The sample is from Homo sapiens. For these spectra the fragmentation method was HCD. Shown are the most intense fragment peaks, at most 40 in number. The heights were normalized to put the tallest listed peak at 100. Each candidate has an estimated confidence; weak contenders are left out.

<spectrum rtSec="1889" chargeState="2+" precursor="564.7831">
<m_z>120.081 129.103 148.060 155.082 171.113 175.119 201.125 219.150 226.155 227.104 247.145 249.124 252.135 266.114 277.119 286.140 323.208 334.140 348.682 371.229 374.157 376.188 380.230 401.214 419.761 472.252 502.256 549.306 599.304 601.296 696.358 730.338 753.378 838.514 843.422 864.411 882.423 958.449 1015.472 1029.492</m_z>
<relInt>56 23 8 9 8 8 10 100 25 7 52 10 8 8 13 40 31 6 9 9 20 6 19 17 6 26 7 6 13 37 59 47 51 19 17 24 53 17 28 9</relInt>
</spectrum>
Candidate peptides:
  VFEGPPKPEE | 0.99
Modified residues: none; Theoretical neutral mass: 1127.5499 Da; Precursor mass error: +1.6 ppm; Explained intensity: 65%; Backbone bonds with an ion: 8 of 9; From protein: Neutral cholesterol ester hydrolase 1 (NCEH1, Q6PIU2); Position in protein: 94-103
Marked peaks: 120.08 imm(F), 148.06 y1+, 155.08 internal-GP, 219.15 a2+, 226.16 internal-PK, 227.10 internal-PE, 247.15 b2+, 249.12 internal-FE-CO, 252.14 internal-GPP, 277.12 internal-FE, 323.21 internal-PPK, 334.14 internal-FEG, 348.68 y6++, 374.16 y3+, 376.19 b3+, 380.23 internal-GPPK, 502.26 y4+, 549.31 internal-PPKPE, 599.30 y5+, 696.36 y6+, 753.38 y7+, 864.41 y8-H2O+, 882.42 y8+, 1029.49 y9+